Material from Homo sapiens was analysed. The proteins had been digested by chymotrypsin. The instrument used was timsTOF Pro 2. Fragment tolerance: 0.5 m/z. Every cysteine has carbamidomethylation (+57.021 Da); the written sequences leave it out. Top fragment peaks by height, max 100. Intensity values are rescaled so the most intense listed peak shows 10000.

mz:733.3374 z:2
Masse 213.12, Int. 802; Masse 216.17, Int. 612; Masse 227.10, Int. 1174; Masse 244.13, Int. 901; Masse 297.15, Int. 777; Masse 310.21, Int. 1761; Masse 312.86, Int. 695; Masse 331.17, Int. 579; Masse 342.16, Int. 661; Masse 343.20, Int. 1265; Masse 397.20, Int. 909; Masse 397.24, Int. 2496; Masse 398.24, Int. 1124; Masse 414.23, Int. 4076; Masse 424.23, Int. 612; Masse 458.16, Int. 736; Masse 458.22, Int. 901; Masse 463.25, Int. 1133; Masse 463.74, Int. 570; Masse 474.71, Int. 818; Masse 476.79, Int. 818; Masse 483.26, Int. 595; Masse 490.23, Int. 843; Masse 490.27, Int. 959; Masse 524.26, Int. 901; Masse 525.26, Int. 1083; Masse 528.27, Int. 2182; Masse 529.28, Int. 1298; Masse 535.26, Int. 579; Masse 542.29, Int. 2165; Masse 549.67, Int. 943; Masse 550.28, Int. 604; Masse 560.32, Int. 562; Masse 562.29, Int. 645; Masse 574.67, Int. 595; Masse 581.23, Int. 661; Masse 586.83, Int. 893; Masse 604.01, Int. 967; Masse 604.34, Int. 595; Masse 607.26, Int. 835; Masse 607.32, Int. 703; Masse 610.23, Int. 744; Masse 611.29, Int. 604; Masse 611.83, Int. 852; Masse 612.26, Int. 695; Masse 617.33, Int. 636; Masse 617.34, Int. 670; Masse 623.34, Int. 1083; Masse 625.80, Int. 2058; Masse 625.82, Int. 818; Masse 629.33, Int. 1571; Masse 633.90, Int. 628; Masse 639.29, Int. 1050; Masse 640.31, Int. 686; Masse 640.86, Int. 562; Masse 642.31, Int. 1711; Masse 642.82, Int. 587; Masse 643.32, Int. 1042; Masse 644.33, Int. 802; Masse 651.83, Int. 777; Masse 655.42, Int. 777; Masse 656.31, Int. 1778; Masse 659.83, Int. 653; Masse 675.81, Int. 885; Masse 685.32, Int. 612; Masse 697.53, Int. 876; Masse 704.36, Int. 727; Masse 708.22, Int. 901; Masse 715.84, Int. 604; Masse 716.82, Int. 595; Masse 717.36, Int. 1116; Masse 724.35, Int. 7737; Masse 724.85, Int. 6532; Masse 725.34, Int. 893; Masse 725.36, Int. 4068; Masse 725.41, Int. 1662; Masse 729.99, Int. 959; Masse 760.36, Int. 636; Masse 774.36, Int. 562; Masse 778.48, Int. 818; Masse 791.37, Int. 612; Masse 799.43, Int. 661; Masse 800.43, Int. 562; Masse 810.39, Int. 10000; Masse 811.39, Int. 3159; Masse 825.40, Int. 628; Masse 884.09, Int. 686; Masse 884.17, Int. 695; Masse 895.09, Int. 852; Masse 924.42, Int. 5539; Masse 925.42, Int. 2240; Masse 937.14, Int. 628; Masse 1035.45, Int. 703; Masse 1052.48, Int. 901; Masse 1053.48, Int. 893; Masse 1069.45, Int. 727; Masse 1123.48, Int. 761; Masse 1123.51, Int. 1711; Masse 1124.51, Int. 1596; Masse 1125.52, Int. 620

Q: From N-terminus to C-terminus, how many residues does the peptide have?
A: The peptide is 13 residues long.

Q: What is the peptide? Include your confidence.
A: QDVAQNPANMSKY
Estimated probability: 0.98

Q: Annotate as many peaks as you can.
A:
310.21: y2
528.27: y4
642.31: y5
810.39: y7
924.42: y8
1052.48: y9
1123.51: y10
562.29: y10 2+
611.83: y11 2+
244.13: b2
343.20: b3
414.23: b4
542.29: b5
656.31: b6
1069.45: b10
1035.45: y9-NH3
227.10: b2-NH3
524.26: b5-H2O
525.26: b5-NH3
639.29: b6-NH3
216.17: a2
397.20: y3 or b4-NH3
724.35: p-H2O 2+
811.39: y7 13C
925.42: y8 13C

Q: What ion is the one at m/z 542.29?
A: Peak at m/z 542.29, assigned b5: the first 5 residues (QDVAQ), charge 1+.